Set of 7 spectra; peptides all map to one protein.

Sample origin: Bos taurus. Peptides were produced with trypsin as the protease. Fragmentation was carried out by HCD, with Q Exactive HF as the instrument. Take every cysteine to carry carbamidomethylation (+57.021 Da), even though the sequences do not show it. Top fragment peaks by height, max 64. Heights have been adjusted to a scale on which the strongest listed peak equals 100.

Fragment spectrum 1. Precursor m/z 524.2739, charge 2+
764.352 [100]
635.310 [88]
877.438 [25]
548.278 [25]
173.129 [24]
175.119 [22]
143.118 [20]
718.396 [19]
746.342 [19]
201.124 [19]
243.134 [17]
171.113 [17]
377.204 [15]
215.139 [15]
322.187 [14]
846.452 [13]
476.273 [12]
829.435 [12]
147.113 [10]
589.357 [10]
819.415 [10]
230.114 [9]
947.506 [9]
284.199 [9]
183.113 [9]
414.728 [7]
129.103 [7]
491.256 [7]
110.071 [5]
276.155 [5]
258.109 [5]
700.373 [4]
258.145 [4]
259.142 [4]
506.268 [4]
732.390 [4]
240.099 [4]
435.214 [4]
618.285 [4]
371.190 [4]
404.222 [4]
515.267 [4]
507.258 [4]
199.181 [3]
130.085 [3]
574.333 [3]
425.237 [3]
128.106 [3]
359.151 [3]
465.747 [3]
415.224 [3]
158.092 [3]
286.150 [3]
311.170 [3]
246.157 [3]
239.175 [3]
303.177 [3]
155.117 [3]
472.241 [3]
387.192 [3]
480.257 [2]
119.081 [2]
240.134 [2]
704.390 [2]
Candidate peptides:
- GLIESGSTQR | 0.99
Fragment ions:
  143.118 a2
  158.092 y1-NH3
  171.113 b2
  175.119 y1
  215.139 IE-CO internal
  230.114 TQ internal
  243.134 IE internal
  284.199 b3
  286.150 y2-NH3
  303.177 y2
  404.222 y3
  491.256 y4
  515.267 p-H2O^2
  548.278 y5
  618.285 y6-NH3
  635.310 y6
  746.342 y7-H2O
  764.352 y7
  877.438 y8

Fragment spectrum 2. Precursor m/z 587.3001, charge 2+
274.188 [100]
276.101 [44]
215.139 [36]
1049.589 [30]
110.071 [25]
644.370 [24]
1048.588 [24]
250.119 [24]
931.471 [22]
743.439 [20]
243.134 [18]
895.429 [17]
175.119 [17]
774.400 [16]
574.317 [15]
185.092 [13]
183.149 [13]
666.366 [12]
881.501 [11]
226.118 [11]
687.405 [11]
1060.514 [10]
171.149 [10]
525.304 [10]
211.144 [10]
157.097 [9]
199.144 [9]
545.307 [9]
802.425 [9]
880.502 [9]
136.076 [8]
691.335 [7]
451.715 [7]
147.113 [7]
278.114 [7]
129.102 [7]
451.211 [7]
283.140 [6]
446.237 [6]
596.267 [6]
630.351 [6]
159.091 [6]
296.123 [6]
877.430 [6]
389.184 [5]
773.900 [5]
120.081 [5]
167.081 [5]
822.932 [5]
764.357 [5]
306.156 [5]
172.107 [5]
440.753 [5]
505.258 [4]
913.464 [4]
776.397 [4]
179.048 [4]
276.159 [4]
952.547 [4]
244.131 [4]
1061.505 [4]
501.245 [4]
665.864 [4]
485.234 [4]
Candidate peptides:
- LEEDLGQIEK | 0.99
Fragment ions:
  129.102 y1-H2O
  147.113 y1
  215.139 a2
  243.134 b2
  276.159 y2
  574.317 y5
  687.405 y6
  802.425 y7
  913.464 y8-H2O
  931.471 y8
  1060.514 y9

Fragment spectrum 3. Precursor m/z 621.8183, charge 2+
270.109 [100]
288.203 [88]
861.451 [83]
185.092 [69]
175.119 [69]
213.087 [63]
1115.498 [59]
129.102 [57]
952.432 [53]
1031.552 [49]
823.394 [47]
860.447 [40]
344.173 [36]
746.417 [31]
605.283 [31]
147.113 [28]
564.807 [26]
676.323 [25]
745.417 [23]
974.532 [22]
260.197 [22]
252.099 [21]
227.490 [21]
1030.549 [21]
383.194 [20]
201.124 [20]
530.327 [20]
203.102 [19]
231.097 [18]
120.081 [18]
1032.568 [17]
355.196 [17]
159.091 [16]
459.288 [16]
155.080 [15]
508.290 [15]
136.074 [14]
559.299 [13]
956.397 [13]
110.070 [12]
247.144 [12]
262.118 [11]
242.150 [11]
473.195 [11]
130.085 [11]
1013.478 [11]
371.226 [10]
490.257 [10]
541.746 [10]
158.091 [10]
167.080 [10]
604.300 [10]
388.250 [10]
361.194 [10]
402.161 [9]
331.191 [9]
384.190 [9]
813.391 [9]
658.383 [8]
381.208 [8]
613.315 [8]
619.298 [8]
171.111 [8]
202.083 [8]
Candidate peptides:
- DPGLDSQAAQLK | 0.99
Fragment ions:
  129.102 y1-H2O
  130.085 y1-NH3
  147.113 y1
  185.092 a2
  213.087 b2
  252.099 b3-H2O
  260.197 y2
  270.109 b3
  355.196 a4
  371.226 y3-NH3
  383.194 b4
  388.250 y3
  402.161 DSQA internal
  459.288 y4
  530.327 y5
  613.315 p-NH3^2
  658.383 y6
  745.417 y7
  860.447 y8
  1030.549 y10

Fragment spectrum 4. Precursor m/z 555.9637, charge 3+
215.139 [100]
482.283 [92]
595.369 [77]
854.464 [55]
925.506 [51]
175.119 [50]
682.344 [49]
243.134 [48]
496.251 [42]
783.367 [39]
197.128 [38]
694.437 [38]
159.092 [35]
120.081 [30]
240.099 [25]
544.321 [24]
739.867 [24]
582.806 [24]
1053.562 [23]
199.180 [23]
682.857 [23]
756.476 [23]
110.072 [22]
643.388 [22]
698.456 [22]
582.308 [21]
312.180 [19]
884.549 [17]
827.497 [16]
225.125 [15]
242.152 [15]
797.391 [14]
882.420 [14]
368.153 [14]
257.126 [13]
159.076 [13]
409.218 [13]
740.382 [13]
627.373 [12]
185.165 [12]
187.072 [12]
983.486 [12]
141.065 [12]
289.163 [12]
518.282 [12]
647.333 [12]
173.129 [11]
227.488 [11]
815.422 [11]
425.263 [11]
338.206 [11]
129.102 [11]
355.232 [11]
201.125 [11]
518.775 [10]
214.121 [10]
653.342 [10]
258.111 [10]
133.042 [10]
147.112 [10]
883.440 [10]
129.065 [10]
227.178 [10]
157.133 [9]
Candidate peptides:
- ELLEQQACVLGLHR | 0.99
Fragment ions:
  110.072 imm(H)
  133.042 imm(C(cam))
  175.119 y1
  199.180 LL-CO internal
  215.139 a2
  225.125 b2-H2O
  227.178 LL internal
  240.099 EQ-H2O internal
  243.134 b2
  257.126 QQ internal
  258.111 EQ internal
  312.180 y2
  338.206 b3-H2O
  425.263 y3
  482.283 y4
  518.775 y9-NH3^2
  582.806 y10-NH3^2
  595.369 y5
  694.437 y6
  854.464 y7
  925.506 y8
  1053.562 y9
Further peaks fit a co-eluting peptide: ADDVRPEVTWSFSR (3+), giving b2 187.072, y3 409.218, y4 496.251, b7 783.367, b9 983.486

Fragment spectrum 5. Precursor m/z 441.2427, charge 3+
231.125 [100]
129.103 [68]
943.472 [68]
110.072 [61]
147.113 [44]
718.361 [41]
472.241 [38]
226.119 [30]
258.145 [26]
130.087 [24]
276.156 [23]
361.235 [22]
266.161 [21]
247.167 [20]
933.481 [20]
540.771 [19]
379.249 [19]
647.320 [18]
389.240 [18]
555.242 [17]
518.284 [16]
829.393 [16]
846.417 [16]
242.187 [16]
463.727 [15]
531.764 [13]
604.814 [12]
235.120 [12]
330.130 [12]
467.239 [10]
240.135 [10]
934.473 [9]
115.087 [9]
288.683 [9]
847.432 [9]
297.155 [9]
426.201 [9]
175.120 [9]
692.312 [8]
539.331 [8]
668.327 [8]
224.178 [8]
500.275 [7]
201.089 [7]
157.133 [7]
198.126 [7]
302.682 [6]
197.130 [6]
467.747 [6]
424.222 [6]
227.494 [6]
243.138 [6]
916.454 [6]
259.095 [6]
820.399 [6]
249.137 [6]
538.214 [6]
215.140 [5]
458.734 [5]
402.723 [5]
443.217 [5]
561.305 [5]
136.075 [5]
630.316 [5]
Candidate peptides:
- LKHPQAEEIEK | 0.99
Fragment ions:
  110.072 imm(H)
  129.103 y1-H2O
  130.087 y1-NH3
  147.113 y1
  198.126 PQ-CO internal
  201.089 AE internal
  224.178 b2-H2O
  226.119 PQ internal
  235.120 HP internal
  242.187 b2
  258.145 y2-H2O
  259.095 EE internal
  266.161 KH internal
  276.156 y2
  297.155 PQA internal
  302.682 b5^2
  330.130 AEE internal
  361.235 b3-H2O
  379.249 b3
  389.240 y3
  402.723 b7^2
  426.201 PQAE internal
  443.217 AEEI internal
  458.734 b8-NH3^2
  463.727 y8-NH3^2
  467.239 b8^2
  472.241 y8^2
  500.275 y4-H2O
  518.284 y4
  531.764 y9-H2O^2
  540.771 y9^2
  555.242 PQAEE internal
  604.814 y10^2
  647.320 y5
  668.327 PQAEEI internal
  718.361 y6
  829.393 y7-NH3
  846.417 y7
  916.454 b8-NH3
  933.481 b8
  943.472 y8

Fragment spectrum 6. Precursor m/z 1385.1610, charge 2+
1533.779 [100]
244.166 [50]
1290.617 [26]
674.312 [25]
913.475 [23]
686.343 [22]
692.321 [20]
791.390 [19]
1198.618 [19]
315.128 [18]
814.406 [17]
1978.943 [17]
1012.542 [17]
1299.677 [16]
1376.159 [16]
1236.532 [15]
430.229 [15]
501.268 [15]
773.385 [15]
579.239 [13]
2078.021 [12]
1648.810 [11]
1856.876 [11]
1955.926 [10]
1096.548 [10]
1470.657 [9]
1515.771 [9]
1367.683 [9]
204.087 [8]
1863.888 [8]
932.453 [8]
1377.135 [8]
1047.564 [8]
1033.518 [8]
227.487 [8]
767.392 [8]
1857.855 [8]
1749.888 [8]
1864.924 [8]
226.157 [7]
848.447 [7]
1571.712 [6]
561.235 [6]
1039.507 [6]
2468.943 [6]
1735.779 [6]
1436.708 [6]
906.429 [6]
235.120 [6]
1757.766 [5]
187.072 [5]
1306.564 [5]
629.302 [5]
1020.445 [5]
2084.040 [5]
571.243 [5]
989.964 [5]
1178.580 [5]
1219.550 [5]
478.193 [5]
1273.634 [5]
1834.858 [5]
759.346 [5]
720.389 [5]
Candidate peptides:
- GEQYTLVDNTDPHTWVVQGQAGEPK | 0.99
Fragment ions:
  187.072 b2
  226.157 y2-H2O
  235.120 PH internal
  244.166 y2
  315.128 b3
  430.229 y4
  478.193 b4
  501.268 y5
  561.235 b5-H2O
  579.239 b5
  674.312 b6-H2O
  686.343 y7
  692.321 b6
  767.392 y14^2
  773.385 b7-H2O
  791.390 b7
  814.406 y8
  906.429 b8
  913.475 y9
  932.453 y17^2
  989.964 y18^2
  1012.542 y10
  1020.445 b9
  1039.507 y19^2
  1198.618 y11
  1236.532 b11
  1299.677 y12
  1376.159 p-H2O^2
  1436.708 y13
  1470.657 b13
  1515.771 y14-H2O
  1533.779 y14
  1571.712 b14
  1648.810 y15
  1749.888 y16
  1757.766 b15
  1856.876 b16
  1863.888 y17
  1955.926 b17
  1978.943 y18
  2078.021 y19

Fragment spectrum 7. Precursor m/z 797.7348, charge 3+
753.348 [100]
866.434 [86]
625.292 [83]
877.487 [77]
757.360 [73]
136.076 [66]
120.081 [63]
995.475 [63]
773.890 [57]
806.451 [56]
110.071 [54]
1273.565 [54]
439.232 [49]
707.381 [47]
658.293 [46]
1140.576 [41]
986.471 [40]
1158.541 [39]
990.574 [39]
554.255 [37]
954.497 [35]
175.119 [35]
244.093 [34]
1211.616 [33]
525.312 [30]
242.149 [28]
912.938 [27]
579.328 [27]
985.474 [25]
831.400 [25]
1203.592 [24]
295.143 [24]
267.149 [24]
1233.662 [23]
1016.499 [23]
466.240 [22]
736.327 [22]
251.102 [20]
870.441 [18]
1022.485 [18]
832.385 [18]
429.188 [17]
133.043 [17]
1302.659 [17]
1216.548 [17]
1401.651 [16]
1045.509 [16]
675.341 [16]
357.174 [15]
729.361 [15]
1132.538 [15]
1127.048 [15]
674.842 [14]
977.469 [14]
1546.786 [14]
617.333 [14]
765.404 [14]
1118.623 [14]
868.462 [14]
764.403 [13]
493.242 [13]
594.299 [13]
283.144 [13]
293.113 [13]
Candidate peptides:
- LSQHLQVALQDYELQADTYR | 0.99
Fragment ions:
  110.071 imm(H)
  136.076 imm(Y)
  175.119 y1
  242.149 LQ internal
  244.093 QD internal
  293.113 YE internal
  357.174 LQD internal
  439.232 y3
  466.240 b4
  554.255 y4
  579.328 b5
  617.333 b11^2
  625.292 y5
  707.381 b6
  736.327 y6-NH3
  753.348 y6
  806.451 b7
  866.434 y7
  877.487 b8
  977.469 y8-H2O
  990.574 b9
  995.475 y8
  1118.623 b10
  1158.541 y9
  1233.662 b11
  1273.565 y10
Further peaks fit a co-eluting peptide: YQHTGAVLDCAFYDPTHAWSGGLDHQLK (4+), giving b3 429.188, y4 525.312, b6 658.293, b7 757.360, b8 870.441, y9 954.497, b9 985.474, y10 1140.576, y11 1211.616

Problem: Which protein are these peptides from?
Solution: Envoplakin (EVPL, E1B9N6).